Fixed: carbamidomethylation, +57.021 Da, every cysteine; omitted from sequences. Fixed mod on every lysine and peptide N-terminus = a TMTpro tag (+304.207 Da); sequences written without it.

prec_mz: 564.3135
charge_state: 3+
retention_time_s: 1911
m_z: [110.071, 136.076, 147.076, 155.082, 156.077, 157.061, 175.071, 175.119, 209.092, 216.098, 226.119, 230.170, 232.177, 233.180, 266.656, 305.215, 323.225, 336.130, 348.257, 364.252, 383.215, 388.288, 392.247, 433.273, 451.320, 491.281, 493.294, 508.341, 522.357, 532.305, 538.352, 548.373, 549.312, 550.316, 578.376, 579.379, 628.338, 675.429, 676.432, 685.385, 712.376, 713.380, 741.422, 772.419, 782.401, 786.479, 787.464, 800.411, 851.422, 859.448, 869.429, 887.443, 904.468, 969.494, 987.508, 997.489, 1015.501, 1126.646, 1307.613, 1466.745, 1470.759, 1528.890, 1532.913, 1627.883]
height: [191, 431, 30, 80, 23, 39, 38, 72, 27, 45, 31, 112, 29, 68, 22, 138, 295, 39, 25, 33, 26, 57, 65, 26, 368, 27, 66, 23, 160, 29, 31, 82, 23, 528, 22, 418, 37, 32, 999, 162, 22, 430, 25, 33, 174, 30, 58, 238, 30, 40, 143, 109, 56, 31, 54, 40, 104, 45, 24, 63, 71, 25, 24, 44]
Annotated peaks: 451.320 [y1], 522.357 [y2], 579.379 [y3], 676.432 [y4], 392.247 [b1], 493.294 [b2], 550.316 [b3], 713.380 [b4], 800.411 [b5], 887.443 [b6], 1015.501 [b7], 787.464 [y5-17], 532.305 [b3-18], 782.401 [b5-18], 869.429 [b6-18], 997.489 [b7-18], 364.252 [a1], 685.385 [a4], 772.419 [a5], 859.448 [a6], 987.508 [a7], 147.076 [internal SS-28], 155.082 [internal PG], 157.061 [internal SS-18], 175.071 [internal SS], 216.098 [internal SQ], 226.119 [internal QP], 136.076 [imm. Y], 305.215 [tag ion]
Peptide matches:
* STGYSSQPGAK: confident, 99%
Modifications: only the fixed ones
Molecular formula: C61[13C]14H121N15[15N]4O24
Explained intensity: 74%
Cleavages seen: 10 of 10
Protein match: WASH complex subunit 5 (Washc5, A0A8I6AFP0)
Location: 192-202
Organism: Rattus norvegicus
Residues the ladder does not order: none

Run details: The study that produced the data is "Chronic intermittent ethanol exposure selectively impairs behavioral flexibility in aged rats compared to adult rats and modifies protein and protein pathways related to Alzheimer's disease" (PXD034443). Sample: Rattus norvegicus. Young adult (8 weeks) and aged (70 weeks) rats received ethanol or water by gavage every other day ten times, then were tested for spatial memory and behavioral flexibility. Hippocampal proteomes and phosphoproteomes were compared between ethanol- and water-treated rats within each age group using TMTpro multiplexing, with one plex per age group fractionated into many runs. Sample details: material: hippocampus; time: aged (70 weeks old at start); tmt mix: ethanol gavage and water gavage rats; fraction: 4. The proteins had been digested by trypsin. The mass spectrometer was Q Exactive HF.